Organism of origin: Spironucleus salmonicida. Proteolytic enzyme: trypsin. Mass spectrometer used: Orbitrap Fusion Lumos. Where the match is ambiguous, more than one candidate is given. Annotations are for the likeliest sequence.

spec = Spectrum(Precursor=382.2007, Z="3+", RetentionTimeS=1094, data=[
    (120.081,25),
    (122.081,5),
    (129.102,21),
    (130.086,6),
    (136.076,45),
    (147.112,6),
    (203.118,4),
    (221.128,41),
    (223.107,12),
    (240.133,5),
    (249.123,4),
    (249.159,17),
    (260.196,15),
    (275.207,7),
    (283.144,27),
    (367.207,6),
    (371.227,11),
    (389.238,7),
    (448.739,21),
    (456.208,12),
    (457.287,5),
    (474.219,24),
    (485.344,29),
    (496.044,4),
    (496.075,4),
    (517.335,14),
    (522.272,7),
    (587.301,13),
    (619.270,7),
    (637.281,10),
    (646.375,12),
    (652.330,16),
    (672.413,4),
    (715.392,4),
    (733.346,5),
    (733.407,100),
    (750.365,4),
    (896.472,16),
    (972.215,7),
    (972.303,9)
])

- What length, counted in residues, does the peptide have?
  Length: 9 residues.

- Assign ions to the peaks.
  147.112 (y1); 260.196 (y2); 389.238 (y3); 517.335 (y4); 646.375 (y5); 733.407 (y6); 367.207 (y6^2); 896.472 (y7); 448.739 (y7^2); 522.272 (y8^2); 249.123 (b2); 129.102 (y1-H2O); 130.086 (y1-NH3); 371.227 (y3-H2O); 715.392 (y6-H2O); 221.128 (a2); 474.219 (int(SEKE)); 120.081 (Imm-F); 136.076 (Imm-Y)

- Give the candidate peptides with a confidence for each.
  TFYSEKELK [99%]